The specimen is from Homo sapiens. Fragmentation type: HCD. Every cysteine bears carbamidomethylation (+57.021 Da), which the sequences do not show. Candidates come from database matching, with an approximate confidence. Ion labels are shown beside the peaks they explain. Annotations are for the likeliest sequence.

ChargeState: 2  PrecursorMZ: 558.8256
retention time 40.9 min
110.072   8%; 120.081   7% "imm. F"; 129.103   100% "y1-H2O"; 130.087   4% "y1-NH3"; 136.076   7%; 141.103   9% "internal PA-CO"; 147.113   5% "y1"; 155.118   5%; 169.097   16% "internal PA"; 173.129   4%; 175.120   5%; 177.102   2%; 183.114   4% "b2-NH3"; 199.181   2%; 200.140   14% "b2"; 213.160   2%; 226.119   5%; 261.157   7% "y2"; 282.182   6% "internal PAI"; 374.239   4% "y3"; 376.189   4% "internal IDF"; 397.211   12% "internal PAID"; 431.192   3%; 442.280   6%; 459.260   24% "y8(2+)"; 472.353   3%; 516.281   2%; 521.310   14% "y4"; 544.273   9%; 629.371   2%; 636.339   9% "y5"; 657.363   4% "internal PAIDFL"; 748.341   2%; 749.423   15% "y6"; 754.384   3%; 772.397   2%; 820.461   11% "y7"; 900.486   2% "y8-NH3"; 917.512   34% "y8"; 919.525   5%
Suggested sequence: AKPAIDFLNK
Assignment confidence: 99%
Runners-up: none found
Elemental formula: C52H85N13O14
Theoretical neutral mass: 1115.6339 Da
Bond coverage: 8 of 9
Order not fixed by the main ion series: A1-K2